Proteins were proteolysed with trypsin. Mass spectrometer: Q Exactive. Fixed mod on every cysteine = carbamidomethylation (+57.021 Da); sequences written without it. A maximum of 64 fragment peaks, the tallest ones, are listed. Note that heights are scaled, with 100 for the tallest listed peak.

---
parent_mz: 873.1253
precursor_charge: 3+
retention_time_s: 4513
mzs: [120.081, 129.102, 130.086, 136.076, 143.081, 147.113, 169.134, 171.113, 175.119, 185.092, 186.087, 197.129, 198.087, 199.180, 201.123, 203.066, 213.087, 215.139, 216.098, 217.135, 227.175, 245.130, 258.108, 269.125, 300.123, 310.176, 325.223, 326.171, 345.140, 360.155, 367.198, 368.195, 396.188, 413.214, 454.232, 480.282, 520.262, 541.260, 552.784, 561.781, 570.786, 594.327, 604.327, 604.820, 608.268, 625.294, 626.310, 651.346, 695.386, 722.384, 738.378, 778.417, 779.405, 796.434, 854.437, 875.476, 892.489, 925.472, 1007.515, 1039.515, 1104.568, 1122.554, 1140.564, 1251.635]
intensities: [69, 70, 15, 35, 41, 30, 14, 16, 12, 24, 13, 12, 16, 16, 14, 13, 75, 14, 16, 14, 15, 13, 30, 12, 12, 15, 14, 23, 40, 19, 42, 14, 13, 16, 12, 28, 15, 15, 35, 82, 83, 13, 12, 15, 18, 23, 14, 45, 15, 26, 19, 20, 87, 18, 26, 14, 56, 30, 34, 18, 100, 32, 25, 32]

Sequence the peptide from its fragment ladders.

A neutral mass of 2616.354 Da follows from the precursor at m/z 873.1253 with charge 3+.

y ions, from the C-terminus, starting at water plus a proton (19.018):
y1 147.113: +128.095 = K
y2 310.176: +163.063 = Y
y3 367.198: +57.022 = G
y4 480.282: +113.084 = L/I
y5 594.327: +114.045 = N
y6 651.346: +57.019 = G
y7 722.384: +71.038 = A
y8 779.405: +57.021 = G
y9 892.489: +113.084 = L/I
y10 1007.515: +115.026 = D
y11 1104.568: +97.053 = P
y12 1251.635: +147.067 = F
Subtract the last y ion from the whole peptide (MH+): 1365.73 = a gap, left open

The b-ion series, read from the N-terminus, with a start of 1.007 (one proton):
b2 143.081: +142.074 = perhaps A + A
b3 258.108: +115.027 = D
b4 345.140: +87.032 = S
b6 541.260: +196.120 = possibly P + V
b? 854.437: +313.177 = a gap, left open
b? 925.472: +71.035 = A
b? 1039.515: +114.043 = N
b? 1140.564: +101.049 = T

b 1140.564 plus y 1251.635 differs from the neutral mass plus two protons by 226.17 = perhaps L/I + L/I

Sequence with mass gaps: [142.074 Da]DS[196.120 Da][313.177 Da]ANT[226.17 Da]FPDLGAGNLGYK. L is written for L/I.

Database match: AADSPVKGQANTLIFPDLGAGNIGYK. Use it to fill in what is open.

AA weighs 142.074, for the gap of 142.074.
PV weighs 196.121, for the gap of 196.120.
KGQ weighs 313.175, for the gap of 313.177.
LI weighs 226.168, for the gap of 226.17.
Peptide mass: 2616.355 Da (calculated).

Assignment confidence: very high
Peak identities:
- 120.081: imm. F
- 129.102: y1-H2O
- 130.086: y1-NH3
- 136.076: imm. Y
- 143.081: b2
- 147.113: y1
- 169.134: internal-PV-CO
- 171.113: internal-LG
- 185.092: internal-SP
- 186.087: internal-GQ
- 197.129: internal-PV
- 198.087: internal-NT-H2O
- 199.180: internal-LI-CO
- 203.066: internal-DS
- 213.087: internal-PD
- 215.139: internal-TL
- 216.098: internal-NT
- 217.135: internal-FP-CO
- 227.175: internal-LI
- 245.130: internal-FP
- 258.108: b3
- 310.176: y2
- 325.223: internal-PVK
- 326.171: internal-PDL
- 345.140: b4
- 360.155: internal-FPD
- 367.198: y3
- 454.232: b10-H2O²⁺
- 480.282: y4
- 520.262: b11²⁺
- 541.260: b6
- 552.784: y11²⁺
- 561.781: b12-H2O²⁺
- 570.786: b12²⁺
- 594.327: y5
- 651.346: y6
- 722.384: y7
- 779.405: y8
- 854.437: b9
- 892.489: y9
- 925.472: b10
- 1007.515: y10
- 1039.515: b11
- 1104.568: y11
- 1122.554: b12-H2O
- 1140.564: b12
- 1251.635: y12